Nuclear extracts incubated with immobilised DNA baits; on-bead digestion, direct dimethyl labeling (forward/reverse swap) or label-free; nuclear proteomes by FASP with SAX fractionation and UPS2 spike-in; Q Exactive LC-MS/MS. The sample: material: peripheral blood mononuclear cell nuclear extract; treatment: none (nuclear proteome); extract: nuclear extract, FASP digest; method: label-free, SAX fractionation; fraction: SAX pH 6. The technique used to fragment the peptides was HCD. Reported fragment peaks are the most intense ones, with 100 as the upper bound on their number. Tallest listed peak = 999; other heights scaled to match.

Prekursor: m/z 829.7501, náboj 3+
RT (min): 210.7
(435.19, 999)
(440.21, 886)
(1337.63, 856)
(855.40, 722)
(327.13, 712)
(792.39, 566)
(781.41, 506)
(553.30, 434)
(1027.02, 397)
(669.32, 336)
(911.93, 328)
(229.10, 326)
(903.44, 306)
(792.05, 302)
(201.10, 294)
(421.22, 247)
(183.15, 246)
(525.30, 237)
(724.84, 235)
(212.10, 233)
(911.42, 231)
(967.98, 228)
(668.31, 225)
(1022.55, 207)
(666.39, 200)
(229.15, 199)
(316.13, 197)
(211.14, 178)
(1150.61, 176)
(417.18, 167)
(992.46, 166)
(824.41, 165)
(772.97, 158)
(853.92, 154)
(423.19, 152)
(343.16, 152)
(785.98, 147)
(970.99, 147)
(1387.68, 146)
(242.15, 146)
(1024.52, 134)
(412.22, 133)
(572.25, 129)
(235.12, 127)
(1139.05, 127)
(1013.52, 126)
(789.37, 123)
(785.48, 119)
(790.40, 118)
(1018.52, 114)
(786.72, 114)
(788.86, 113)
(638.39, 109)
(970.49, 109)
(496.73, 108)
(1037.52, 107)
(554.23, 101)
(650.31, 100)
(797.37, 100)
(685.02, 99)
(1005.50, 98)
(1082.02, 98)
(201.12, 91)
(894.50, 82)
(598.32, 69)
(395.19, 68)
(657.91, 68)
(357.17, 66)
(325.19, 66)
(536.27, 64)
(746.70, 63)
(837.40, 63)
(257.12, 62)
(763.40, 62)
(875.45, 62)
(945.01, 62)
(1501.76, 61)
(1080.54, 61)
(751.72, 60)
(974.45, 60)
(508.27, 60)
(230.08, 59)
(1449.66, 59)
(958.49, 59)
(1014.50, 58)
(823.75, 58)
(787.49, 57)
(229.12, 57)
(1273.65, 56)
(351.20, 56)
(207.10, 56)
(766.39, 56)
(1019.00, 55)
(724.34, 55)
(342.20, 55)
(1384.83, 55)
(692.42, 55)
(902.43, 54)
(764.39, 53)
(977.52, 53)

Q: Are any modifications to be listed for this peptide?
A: No modification to report.

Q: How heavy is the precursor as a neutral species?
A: That works out to 2486.228 Da: (m/z − 1.00728) × 3.

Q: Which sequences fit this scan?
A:
#1 LPNDLLDLQQPTFHPSVHPMST: very high, 99%

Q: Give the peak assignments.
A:
207.10 y2
435.19 y4
572.25 y5
855.40 y8
992.46 y9
496.73 y9^2
1337.63 y12
669.32 y12^2
797.37 y14^2
853.92 y15^2
911.42 y16^2
967.98 y17^2
1024.52 y18^2
1082.02 y19^2
1139.05 y20^2
792.05 y21^3
211.14 b2
325.19 b3
440.21 b4
553.30 b5
666.39 b6
781.41 b7
894.50 b8
1022.55 b9
1150.61 b10
958.49 b17^2
1027.02 b18^2
417.18 y4-H2O
554.23 y5-H2O
837.40 y8-H2O
974.45 y9-H2O
724.34 y13-H2O^2
724.84 y13-NH3^2
788.86 y14-NH3^2
902.43 y16-H2O^2
423.19 b4-NH3
536.27 b5-NH3
763.40 b7-H2O
764.39 b7-NH3
1018.52 b18-NH3^2
183.15 a2
412.22 a4
525.30 a5
638.39 a6
823.75 precursor-H2O^3
201.10 int(PM-CO)
201.12 int(DL-CO)
212.10 int(PN)
229.10 int(PM)
229.12 int(DL)
230.08 int(ND)
235.12 int(HP)
242.15 int(LQ)
257.12 int(QQ)
316.13 int(PMS)
327.13 int(PND)
342.20 int(DLL)
343.16 int(NDL)
357.17 int(DLQ)
421.22 int(HPSV)
792.39 y21^3 13C
911.93 y16^2 13C